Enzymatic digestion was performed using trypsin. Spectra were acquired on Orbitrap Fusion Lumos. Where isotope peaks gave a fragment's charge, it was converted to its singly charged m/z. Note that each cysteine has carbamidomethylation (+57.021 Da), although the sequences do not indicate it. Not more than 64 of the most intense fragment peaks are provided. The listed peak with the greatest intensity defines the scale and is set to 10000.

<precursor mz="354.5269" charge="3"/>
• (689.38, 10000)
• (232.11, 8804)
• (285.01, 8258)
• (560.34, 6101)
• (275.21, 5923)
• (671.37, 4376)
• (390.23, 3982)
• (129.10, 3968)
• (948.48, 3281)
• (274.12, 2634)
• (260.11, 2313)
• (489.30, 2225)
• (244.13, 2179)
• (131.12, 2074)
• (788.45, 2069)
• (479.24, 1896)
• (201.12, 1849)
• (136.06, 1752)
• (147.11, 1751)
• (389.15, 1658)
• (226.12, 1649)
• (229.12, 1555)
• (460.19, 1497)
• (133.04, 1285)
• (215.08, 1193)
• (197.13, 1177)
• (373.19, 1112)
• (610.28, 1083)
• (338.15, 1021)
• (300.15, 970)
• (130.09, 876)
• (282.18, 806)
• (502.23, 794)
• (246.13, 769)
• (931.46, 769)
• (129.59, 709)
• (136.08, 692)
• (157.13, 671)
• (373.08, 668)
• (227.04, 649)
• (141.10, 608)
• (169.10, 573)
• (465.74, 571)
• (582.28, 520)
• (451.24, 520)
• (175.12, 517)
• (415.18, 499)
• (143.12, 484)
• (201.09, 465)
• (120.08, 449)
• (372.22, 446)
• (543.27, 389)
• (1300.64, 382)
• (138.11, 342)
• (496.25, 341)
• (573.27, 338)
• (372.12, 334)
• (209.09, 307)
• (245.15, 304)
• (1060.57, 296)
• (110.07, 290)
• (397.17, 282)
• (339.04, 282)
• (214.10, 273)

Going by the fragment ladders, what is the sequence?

With m/z 354.5269 and charge 3+, the precursor has a neutral mass of 1060.559 Da.

y ladder, read from the C-terminal end, beginning with water plus a proton (19.018):
y1 147.11: +128.09 = K
y2 275.21: +128.10 = K
y3 390.23: +115.02 = D
y4 489.30: +99.07 = V
y5 560.34: +71.04 = A
y6 689.38: +129.04 = E
y7 788.45: +99.07 = V
y8 948.48: +160.03 = C(+57.02)
From the final y ion to the full peptide (MH+): 113.09 = L/I

Stepping through the b ions from the N-terminus, beginning from a proton (1.007):
b2 274.12: +273.11 = tentatively C(+57.02) + L/I, or S + W, order unknown
b3 373.19: +99.07 = V
b4 502.23: +129.04 = E
b5 573.27: +71.04 = A

The matched sequence, LCVEAVDKK, has a theoretical mass of 1060.559 Da. The steps do not tell L from I, so the letters chosen there are not shown by the ladders.

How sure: secure, 99%
Ions assigned:
| m/z | ion |
|---|---|
| 689.38 | y6 |
| 232.11 | CV-CO internal |
| 560.34 | y5 |
| 275.21 | y2 |
| 671.37 | y6-H2O |
| 390.23 | y3 |
| 129.10 | y1-H2O |
| 948.48 | y8 |
| 274.12 | b2 |
| 260.11 | CV internal |
| 489.30 | y4 |
| 244.13 | DK internal |
| 788.45 | y7 |
| 201.12 | VE-CO internal |
| 147.11 | y1 |
| 389.15 | CVE internal |
| 229.12 | VE internal |
| 460.19 | CVEA internal |
| 133.04 | immonium C(cam) |
| 373.19 | b3 |
| 300.15 | VEA internal |
| 130.09 | y1-NH3 |
| 502.23 | b4 |
| 246.13 | a2 |
| 931.46 | y8-NH3 |
| 129.59 | y2-NH3(2+) |
| 465.74 | y8-H2O(2+) |
| 415.18 | EAVD internal |
| 201.09 | EA internal |
| 372.22 | y3-H2O |
| 138.11 | y2(2+) |
| 573.27 | b5 |
| 245.15 | y4(2+) |